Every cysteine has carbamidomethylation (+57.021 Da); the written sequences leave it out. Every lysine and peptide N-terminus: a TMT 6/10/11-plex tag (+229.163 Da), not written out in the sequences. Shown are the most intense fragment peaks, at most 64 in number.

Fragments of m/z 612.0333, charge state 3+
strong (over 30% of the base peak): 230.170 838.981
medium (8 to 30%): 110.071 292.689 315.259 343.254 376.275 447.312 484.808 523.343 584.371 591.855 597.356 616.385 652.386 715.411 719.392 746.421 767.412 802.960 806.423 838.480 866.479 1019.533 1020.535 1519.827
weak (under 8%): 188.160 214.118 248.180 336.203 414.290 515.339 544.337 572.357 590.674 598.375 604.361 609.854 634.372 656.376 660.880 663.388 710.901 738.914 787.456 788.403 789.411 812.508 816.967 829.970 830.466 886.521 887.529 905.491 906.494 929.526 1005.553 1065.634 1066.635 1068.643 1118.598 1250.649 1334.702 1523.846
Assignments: tag ion 230.170, a1 315.259, b1 343.254, y1 376.275, b2 414.290, b7^2+ 484.808, b3 515.339, y2 523.343, b9^2+ 591.855, b4-H2O 598.375, y8^2+ 609.854, b4 616.385, y3-H2O 634.372, y3 652.386, b10^2+ 656.376, y10^2+ 710.901, y11^2+ 746.421, y4 767.412, b6 812.508, y5 866.479, y6-NH3 1005.553
Leading candidate: IATTPVRVDEFK (0.99)
Precursor error: +0.8 ppm
Share of listed intensity explained: 39%
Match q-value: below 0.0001
From protein: Dimethylglycine dehydrogenase (DMGDH, A0ABI7YBQ1)
Order not shown by the fragments: P5-V6

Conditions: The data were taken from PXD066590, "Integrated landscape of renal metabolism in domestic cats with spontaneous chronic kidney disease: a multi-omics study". Organism: Felis catus. The sample: material: kidney cortex. Proteins were digested with trypsin. Data were collected on Orbitrap Fusion Lumos.